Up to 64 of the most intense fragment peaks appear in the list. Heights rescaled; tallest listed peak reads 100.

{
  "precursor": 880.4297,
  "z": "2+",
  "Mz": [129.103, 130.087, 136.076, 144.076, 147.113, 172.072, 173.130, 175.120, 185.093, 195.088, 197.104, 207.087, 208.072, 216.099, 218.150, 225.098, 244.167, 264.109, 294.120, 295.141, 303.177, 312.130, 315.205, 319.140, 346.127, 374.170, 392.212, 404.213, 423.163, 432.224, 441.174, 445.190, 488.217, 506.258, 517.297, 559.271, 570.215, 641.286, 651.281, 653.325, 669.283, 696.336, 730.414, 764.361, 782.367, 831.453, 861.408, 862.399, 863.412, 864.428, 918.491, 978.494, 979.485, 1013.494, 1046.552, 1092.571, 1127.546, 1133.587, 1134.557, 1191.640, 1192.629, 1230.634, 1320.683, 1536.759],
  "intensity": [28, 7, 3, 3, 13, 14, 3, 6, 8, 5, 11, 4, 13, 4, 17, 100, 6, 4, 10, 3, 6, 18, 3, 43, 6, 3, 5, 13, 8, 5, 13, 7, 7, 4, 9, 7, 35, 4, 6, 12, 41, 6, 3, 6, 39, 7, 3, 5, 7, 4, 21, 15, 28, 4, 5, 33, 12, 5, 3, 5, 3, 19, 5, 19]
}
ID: SHSEEVIVPEFNSSAK [0.99]
PTMs: none
Elemental formula: C76H118N20O28
Calculated mass: 1758.8424 Da
Error: +1.4 ppm
Bonds covered: 12 of 15
Neutral mass: 1758.845 Da
Order not fixed by the main ion series: S1-H2, V8-P9
Fragment assignments:
129.103,y1-H2O
130.087,y1-NH3
147.113,y1
197.104,a2
207.087,b2-H2O
218.150,y2
225.098,b2
294.120,b3-H2O
312.130,b3
346.127,internal SEE
374.170,internal PEF
392.212,y4
423.163,b4-H2O
441.174,b4
445.190,internal SEEV
488.217,internal PEFN
506.258,y5
570.215,b5
641.286,a6
651.281,b6-H2O
653.325,y6
669.283,b6
764.361,b7-H2O
782.367,b7
861.408,y8-H2O
862.399,y8-NH3
978.494,b9

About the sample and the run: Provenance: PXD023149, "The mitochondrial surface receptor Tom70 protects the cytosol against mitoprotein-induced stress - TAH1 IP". Taxon: Saccharomyces cerevisiae. Sample details: material: cell lysate; extract: GFP-Trap immunoprecipitate. Protease for the digest: trypsin. Instrument for these spectra: Q Exactive HF. Fragment peaks have been charge-reduced to 1+ wherever their charge could be determined.